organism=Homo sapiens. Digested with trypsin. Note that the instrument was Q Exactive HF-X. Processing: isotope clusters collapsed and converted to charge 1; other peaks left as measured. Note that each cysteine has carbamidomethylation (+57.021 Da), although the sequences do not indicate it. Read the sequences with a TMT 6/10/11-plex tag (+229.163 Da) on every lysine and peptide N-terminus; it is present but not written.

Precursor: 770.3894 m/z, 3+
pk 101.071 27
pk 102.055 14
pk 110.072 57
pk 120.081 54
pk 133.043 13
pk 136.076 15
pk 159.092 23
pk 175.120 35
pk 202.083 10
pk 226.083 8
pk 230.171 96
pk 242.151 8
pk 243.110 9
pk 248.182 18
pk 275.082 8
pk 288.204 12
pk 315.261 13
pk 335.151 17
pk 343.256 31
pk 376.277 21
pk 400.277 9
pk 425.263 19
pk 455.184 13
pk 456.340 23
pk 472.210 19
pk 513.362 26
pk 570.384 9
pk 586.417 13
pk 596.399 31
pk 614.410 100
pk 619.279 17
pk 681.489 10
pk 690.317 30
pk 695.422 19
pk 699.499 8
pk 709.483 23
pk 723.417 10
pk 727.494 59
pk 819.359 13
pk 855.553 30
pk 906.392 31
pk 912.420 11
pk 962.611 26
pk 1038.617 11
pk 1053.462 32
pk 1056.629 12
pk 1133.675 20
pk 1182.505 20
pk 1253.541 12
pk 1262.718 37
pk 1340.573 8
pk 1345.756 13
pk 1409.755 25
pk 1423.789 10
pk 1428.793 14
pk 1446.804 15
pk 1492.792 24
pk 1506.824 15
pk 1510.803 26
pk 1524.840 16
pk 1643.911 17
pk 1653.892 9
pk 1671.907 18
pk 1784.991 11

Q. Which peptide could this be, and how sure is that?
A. IIGTLQNSAEFSEAFHCR, 0.99

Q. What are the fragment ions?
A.
| m/z | ion |
|---|---|
| 175.120 | y1 |
| 335.151 | y2 |
| 472.210 | y3 |
| 619.279 | y4 |
| 690.317 | y5 |
| 819.359 | y6 |
| 906.392 | y7 |
| 1053.462 | y8 |
| 1182.505 | y9 |
| 1253.541 | y10 |
| 1340.573 | y11 |
| 343.256 | b1 |
| 456.340 | b2 |
| 513.362 | b3 |
| 614.410 | b4 |
| 727.494 | b5 |
| 855.553 | b6 |
| 1056.629 | b8 |
| 455.184 | y3-NH3 |
| 596.399 | b4-H2O |
| 709.483 | b5-H2O |
| 1038.617 | b8-H2O |
| 315.261 | a1 |
| 586.417 | a4 |
| 699.499 | a5 |
| 202.083 | int(NS) |
| 242.151 | int(LQ) |
| 243.110 | int(QN) |
| 101.071 | Q immonium |
| 102.055 | E immonium |
| 110.072 | H immonium |
| 120.081 | F immonium |
| 133.043 | C(cam) immonium |
| 230.171 | whole tag |